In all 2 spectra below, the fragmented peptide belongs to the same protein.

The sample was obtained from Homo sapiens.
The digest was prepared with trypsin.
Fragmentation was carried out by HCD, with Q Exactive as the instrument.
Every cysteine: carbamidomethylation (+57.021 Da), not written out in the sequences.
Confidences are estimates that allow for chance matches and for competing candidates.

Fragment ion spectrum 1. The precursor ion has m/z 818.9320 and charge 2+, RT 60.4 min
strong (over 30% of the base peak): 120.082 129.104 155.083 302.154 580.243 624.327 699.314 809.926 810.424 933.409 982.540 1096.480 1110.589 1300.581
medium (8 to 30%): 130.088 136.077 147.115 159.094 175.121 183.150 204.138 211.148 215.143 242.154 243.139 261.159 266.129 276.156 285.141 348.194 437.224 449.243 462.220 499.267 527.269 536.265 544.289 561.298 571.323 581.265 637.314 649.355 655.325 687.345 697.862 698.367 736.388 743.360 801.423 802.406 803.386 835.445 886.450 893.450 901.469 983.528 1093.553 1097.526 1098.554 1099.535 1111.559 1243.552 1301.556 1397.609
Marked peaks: immonium F (120.082); y1-H2O (129.104); y1-NH3 (130.088); y1 (147.115); y2 (204.138); a2 (215.143); b2 (243.139); y3 (261.159); y4 (348.194); y5 (449.243); a4 (499.267); b4 (527.269); y6 (536.265); y12²⁺ (624.327); b5-H2O (637.314); y7 (649.355); b5 (655.325); y13²⁺ (697.862); y13²⁺+i (698.367); y8 (736.388); b6 (802.406); prec-H2O²⁺ (809.926); prec-NH3²⁺ (810.424); y9 (835.445); b7 (901.469); y10 (982.540); y11-NH3 (1093.553); y11 (1110.589)
Sequences that fit: {"ELFHQFVSLSTSGGK": "99%"}

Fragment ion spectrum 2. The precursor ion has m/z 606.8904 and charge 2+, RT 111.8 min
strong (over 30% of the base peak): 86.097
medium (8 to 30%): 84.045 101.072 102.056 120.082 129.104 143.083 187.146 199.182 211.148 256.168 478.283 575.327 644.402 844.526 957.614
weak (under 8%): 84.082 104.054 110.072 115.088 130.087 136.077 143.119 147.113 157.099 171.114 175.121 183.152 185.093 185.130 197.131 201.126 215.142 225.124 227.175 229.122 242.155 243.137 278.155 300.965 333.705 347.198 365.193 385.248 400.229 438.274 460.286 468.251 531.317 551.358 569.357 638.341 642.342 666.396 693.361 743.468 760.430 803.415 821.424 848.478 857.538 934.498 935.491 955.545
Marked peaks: immonium E-H2O (84.045); immonium K-NH3 (84.082); immonium L/I (86.097); immonium E (102.056); a2 (115.088); y1-H2O (129.104); y1-NH3 (130.087); b2 (143.083); y1 (147.113); internal AL (185.130); internal IT-CO (187.146); internal IT-H2O (197.131); internal LI-CO (199.182); internal TV (201.126); internal IT (215.142); internal LI (227.175); b3 (256.168); y3 (347.198); internal TVLA (385.248); y4 (460.286); y5 (531.317); b6-H2O (551.358); b6 (569.357); y6 (644.402); y7 (743.468); y8 (844.526); y9 (957.614)
Sequences that fit: {"AALITVLALAEK": "99%"}

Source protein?
HEAT repeat-containing protein 1 (HEATR1, Q9H583).